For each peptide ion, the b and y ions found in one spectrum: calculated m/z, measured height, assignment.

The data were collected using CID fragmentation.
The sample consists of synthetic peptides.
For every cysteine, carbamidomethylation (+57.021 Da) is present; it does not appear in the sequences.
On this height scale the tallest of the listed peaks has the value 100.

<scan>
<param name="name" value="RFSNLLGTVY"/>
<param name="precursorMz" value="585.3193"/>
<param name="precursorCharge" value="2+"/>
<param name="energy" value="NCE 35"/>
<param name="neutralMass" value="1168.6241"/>
<mz>182.081 281.150 439.219 445.248 494.782 552.303 618.336 731.420 788.441 889.489 988.557</mz>
<intensity>16 26 21 32 100 11 16 42 11 63 47</intensity>
<label>"y1" "y2" "y4" "b8(2+)" "b9(2+)" "y5" "b5" "b6" "b7" "b8" "b9"</label>
</scan>

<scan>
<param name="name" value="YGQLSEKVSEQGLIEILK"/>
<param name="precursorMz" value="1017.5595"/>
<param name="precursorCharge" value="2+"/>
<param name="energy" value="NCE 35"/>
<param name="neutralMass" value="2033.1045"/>
<mz>349.151 373.281 462.235 496.756 502.324 521.811 549.267 565.327 614.861 615.408 625.307 653.817 678.309 710.359 728.492 743.430 766.901 785.513 786.946 806.404 831.423 843.488 887.965 905.473 907.517 913.572 944.507 992.505 1042.614 1121.547 1129.646 1228.715 1249.606 1306.627 1356.810 1419.711 1485.852 1532.796 1572.884 1661.838 1774.922 1888.006</mz>
<intensity>8 12 4 8 28 8 8 8 16 24 12 8 12 16 12 12 8 40 28 28 100 24 84 72 16 32 36 24 16 32 76 48 16 12 32 20 12 12 16 32 8 8</intensity>
<label>"b3" "y3" "b4" "b9(2+)" "y4" "y9(2+)" "b5" "y10(2+)" "y11(2+)" "y5" "b11(2+)" "b12(2+)" "b6" "b13(2+)" "y6" "y13(2+)" "b14(2+)" "y7" "y14(2+)" "b7" "b15(2+)" "y15(2+)" "b16(2+)" "b8" "y16(2+)" "y8" "b17(2+)" "b9" "y9" "b10" "y10" "y11" "b11" "b12" "y12" "b13" "y13" "b14" "y14" "b15" "b16" "b17"</label>
</scan>

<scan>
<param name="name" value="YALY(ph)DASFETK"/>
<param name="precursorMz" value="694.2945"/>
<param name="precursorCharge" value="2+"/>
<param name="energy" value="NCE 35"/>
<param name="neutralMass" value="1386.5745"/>
<mz>235.108 248.160 348.192 377.203 524.271 577.244 591.221 611.304 612.763 682.341 706.248 777.286 797.368 864.318 1011.386 1040.397 1140.429 1153.481 1224.518 1241.476</mz>
<intensity>8 4 3 3 6 100 8 13 13 9 4 4 19 2 2 34 5 25 3 1</intensity>
<label>"b2" "y2" "b3" "y3" "y4" "y9(2+)" "b4" "y5" "y10(2+)" "y6" "b5" "b6" "y7" "b7" "b8" "y8" "b9" "y9" "y10" "b10"</label>
</scan>

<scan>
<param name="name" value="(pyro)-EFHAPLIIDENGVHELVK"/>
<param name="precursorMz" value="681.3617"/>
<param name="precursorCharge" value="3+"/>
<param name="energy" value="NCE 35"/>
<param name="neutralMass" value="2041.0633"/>
<mz>244.658 246.181 313.187 339.174 359.265 362.721 391.232 395.716 396.167 448.253 452.258 467.204 488.308 512.775 564.257 570.288 574.293 625.367 626.830 631.314 659.825 683.372 724.435 739.914 777.889 781.457 788.441 790.425 823.959 842.410 892.489 895.500 898.952 903.509 948.486 1018.536 1024.542 1139.569 1147.578 1252.653 1261.621 1318.643 1365.737 1417.711</mz>
<intensity>1 2 4 1 5 1 2 2 43 8 2 45 8 8 5 8 11 24 15 1 8 1 5 2 9 17 100 35 37 17 2 15 24 13 27 12 7 15 11 6 1 2 1 2</intensity>
<label>"y4(2+)" "y2" "y5(2+)" "b6(2+)" "y3" "y6(2+)" "y7(2+)" "b7(2+)" "b3" "y8(2+)" "b8(2+)" "b4" "y4" "y9(2+)" "b5" "y10(2+)" "b10(2+)" "y5" "y11(2+)" "b11(2+)" "b12(2+)" "y12(2+)" "y6" "y13(2+)" "b14(2+)" "y7" "y14(2+)" "b7" "y15(2+)" "b15(2+)" "y16(2+)" "y8" "b16(2+)" "b8" "b17(2+)" "b9" "y9" "y10" "b10" "y11" "b11" "b12" "y12" "b13"</label>
</scan>

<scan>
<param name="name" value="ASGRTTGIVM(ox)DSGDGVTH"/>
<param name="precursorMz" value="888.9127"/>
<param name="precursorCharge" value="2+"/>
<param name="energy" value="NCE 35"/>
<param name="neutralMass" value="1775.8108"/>
<mz>257.124 356.193 372.199 413.214 473.247 517.216 528.241 574.294 585.263 602.269 631.316 652.793 672.295 682.809 703.317 711.320 744.400 760.854 781.367 787.322 809.878 811.378 843.468 853.394 934.357 990.504 1033.426 1105.531 1146.510 1192.563 1203.531 1249.584 1304.579 1364.611 1405.626 1421.633 1520.701 1621.749</mz>
<intensity>8 2 3 37 2 2 4 5 7 7 4 1 68 2 6 6 27 5 9 13 15 100 33 7 14 10 15 65 2 9 7 5 4 51 2 4 39 31</intensity>
<label>"y2" "y3" "b4" "y4" "b5" "y10(2+)" "y5" "b6" "y6" "y12(2+)" "b7" "y13(2+)" "y7" "b14(2+)" "y14(2+)" "b15(2+)" "b8" "b16(2+)" "y15(2+)" "y8" "y16(2+)" "b17(2+)" "b9" "y17(2+)" "y9" "b10" "y10" "b11" "y11" "b12" "y12" "b13" "y13" "b14" "y14" "b15" "b16" "b17"</label>
</scan>

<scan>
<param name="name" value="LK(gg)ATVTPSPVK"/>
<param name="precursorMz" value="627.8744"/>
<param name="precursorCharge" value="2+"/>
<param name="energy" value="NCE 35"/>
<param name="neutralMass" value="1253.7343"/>
<mz>314.195 314.687 343.234 356.229 364.221 413.245 414.745 427.266 430.266 456.761 505.287 527.319 528.314 554.822 571.332 727.435 728.430 828.483 899.520 912.515 1108.636</mz>
<intensity>2 2 12 22 1 2 2 22 6 1 3 23 9 3 25 14 15 33 100 5 7</intensity>
<label>"b5(2+)" "y6(2+)" "y3" "b2" "y7(2+)" "b7(2+)" "y8(2+)" "b3" "y4" "b8(2+)" "b9(2+)" "y5" "b4" "b10(2+)" "y10(2+)" "y7" "b6" "y8" "y9" "b8" "b10"</label>
</scan>

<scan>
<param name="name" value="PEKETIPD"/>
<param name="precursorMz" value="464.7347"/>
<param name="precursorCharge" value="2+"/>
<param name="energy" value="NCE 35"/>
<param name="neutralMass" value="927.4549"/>
<mz>227.103 231.098 344.182 349.690 355.198 398.216 416.208 445.229 484.240 574.272 585.288 698.372 702.367 831.409</mz>
<intensity>6 100 3 1 5 14 1 3 2 2 3 96 12 3</intensity>
<label>"b2" "y2" "y3" "b6(2+)" "b3" "b7(2+)" "y7(2+)" "y4" "b4" "y5" "b5" "b6" "y6" "y7"</label>
</scan>

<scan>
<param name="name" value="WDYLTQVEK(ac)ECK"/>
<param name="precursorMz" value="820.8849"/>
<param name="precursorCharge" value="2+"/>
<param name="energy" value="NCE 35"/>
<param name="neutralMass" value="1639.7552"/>
<mz>302.114 307.143 436.186 465.177 532.258 578.261 588.800 606.292 670.332 679.309 735.334 807.367 834.403 906.436 962.461 1035.478 1063.509 1176.593 1205.584 1334.626 1339.656 1454.683 1494.657</mz>
<intensity>10 8 11 26 5 13 2 33 24 10 63 10 46 21 44 12 100 29 14 8 18 3 9</intensity>
<label>"b2" "y2" "y3" "b3" "y8(2+)" "b4" "y9(2+)" "y4" "y10(2+)" "b5" "y5" "b6" "y6" "b7" "y7" "b8" "y8" "y9" "b9" "b10" "y10" "y11" "b11"</label>
</scan>